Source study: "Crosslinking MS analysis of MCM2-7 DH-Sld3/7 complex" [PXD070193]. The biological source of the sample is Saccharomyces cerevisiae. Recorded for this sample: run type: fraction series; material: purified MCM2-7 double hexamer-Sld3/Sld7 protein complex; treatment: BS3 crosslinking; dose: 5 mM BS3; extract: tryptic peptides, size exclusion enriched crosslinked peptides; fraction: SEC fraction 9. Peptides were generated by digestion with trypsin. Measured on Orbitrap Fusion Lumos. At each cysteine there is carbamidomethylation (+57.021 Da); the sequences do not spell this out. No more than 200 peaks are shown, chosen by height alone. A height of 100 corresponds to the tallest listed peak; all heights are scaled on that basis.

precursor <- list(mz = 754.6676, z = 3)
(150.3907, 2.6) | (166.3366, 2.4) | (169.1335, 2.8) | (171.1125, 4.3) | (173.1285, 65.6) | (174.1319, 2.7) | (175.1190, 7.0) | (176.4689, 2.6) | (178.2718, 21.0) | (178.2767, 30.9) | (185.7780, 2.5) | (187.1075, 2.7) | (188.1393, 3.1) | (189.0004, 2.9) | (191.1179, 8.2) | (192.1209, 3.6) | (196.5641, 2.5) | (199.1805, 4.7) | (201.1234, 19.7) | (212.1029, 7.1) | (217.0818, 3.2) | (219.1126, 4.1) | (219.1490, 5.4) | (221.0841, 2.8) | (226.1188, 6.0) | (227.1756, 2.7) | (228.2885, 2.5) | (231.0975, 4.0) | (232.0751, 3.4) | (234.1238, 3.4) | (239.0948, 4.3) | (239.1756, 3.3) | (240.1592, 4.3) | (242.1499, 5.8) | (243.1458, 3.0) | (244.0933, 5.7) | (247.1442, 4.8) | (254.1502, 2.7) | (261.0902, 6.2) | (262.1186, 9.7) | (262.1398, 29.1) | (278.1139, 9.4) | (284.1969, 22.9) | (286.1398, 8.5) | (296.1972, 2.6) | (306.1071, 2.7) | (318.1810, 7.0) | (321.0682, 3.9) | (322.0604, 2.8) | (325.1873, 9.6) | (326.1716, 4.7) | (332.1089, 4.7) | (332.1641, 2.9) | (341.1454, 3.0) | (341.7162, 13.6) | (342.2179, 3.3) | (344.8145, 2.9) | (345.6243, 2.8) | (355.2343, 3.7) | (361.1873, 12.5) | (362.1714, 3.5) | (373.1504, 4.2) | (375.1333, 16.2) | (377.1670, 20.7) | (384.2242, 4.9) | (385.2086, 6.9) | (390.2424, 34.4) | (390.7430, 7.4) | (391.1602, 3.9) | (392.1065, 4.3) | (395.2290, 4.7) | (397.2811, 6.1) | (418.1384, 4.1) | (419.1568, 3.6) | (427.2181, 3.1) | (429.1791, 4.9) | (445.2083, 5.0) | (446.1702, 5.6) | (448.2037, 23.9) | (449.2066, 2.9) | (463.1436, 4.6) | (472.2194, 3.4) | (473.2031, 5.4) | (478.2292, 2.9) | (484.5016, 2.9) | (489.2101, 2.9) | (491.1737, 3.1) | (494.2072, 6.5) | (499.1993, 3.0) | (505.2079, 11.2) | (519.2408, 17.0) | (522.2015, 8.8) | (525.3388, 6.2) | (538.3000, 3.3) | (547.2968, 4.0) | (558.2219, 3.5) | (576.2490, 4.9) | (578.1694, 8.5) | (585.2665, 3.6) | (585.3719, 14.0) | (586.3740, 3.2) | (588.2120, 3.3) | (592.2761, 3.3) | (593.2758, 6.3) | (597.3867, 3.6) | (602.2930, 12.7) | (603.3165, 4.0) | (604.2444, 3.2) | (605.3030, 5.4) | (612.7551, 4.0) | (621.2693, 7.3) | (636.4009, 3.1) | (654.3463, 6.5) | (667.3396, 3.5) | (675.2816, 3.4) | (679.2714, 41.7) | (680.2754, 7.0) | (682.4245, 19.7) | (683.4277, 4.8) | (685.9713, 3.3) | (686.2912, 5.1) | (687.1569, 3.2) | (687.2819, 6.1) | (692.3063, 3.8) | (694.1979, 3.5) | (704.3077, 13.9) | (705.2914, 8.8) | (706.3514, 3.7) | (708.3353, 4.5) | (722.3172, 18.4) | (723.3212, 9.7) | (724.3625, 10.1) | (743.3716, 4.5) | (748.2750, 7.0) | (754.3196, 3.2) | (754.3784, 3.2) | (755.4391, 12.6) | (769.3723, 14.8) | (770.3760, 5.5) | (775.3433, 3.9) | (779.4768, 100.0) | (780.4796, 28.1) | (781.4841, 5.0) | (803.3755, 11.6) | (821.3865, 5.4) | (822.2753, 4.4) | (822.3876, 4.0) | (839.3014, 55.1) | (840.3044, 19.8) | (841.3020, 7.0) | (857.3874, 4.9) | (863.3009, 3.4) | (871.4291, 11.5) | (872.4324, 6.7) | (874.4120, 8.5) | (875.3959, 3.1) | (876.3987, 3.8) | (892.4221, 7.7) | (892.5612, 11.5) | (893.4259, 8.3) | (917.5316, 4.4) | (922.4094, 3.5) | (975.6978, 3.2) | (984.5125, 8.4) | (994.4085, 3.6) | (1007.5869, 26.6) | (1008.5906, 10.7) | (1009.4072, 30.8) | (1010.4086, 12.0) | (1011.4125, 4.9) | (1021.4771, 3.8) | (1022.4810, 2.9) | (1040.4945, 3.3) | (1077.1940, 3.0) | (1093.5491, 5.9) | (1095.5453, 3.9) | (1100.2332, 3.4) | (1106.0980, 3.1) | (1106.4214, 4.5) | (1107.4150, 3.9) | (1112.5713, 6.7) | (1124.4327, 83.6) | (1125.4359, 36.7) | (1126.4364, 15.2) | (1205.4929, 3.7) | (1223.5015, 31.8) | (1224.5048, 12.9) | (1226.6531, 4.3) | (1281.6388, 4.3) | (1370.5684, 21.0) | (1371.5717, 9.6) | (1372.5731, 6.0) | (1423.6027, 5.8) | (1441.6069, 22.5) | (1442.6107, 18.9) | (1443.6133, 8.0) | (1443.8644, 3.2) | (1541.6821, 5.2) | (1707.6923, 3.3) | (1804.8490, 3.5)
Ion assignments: y9 (1124.4327) | a2 (173.1285) | y7 (839.3014) | y6 (679.2714) | y9+i (1125.4359) | y10 (1223.5015) | y8 (1009.4072) | y2 (262.1398) | y4 (448.2037) | y12 (1441.6069) | y11 (1370.5684) | y3 (377.1670) | y7+i (840.3044) | b2 (201.1234) | y12+i (1442.6107) | b6 (722.3172) | y5 (519.2408) | int. MEN (375.1333) | y9+2i (1126.4364) | b6-H2O (704.3077) | y10+i (1224.5048) | int. NFV (361.1873) | y8+i (1010.4086) | b7-H2O (803.3755) | y8^2 (505.2079) | int. NF (262.1186) | b6+i (723.3212) | y11+i (1371.5717) | b6-NH3 (705.2914) | int. MENF (522.2015) | b8-H2O (874.4120) | int. DK(ac) (286.1398) | b8+i (893.4259) | int. AF-CO (191.1179) | y12+2i (1443.6133) | b8 (892.4221) | y7+2i (841.3020) | int. FVA (318.1810) | y6+i (680.2754) | int. VDK(ac) (385.2086) | int. ME (261.0902) | y11+2i (1372.5731) | y12-H2O (1423.6027) | int. EN (244.0933) | int. DK(ac)C (446.1702) | b7 (821.3865) | int. FV-CO (219.1490) | y8+2i (1011.4125) | int. FV (247.1442) | int. CCAA (463.1436) | y7-NH3 (822.2753) | int. CCA (392.1065) | int. VA (171.1125) | int. ENF-H2O (373.1504) | int. CAAD (418.1384) | int. AF (219.1126) | b7+i (822.3876) | int. CC (321.0682) | int. ENF (391.1602) | b9-H2O (1021.4771) | y10-H2O (1205.4929) | b5-NH3 (558.2219) | int. FVD (362.1714) | int. NF-CO (234.1238) | int. CA (232.0751) | int. K(ac)CC (491.1737) | b8-NH3 (875.3959) | b3 (332.1641) | y4+i (449.2066) | b9-H2O+i (1022.4810) | a2+i (174.1319)
Best candidate: TVMENFVAFVDK(ac)CCAADDK
Estimated confidence: highly likely
Modifications: acetylation on K12
Chemical formula: C96H148N24O33S3
Theoretical neutral mass: 2260.9803 Da
Error: +0.3 ppm
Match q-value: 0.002
From protein: Albumin (ALB, P02769)
Location: 569-587
Taxon: Bos taurus
Precursor neutral mass: 2260.981 Da
Residues whose order the peaks leave open: T1-V2, E4-F6, D18-K19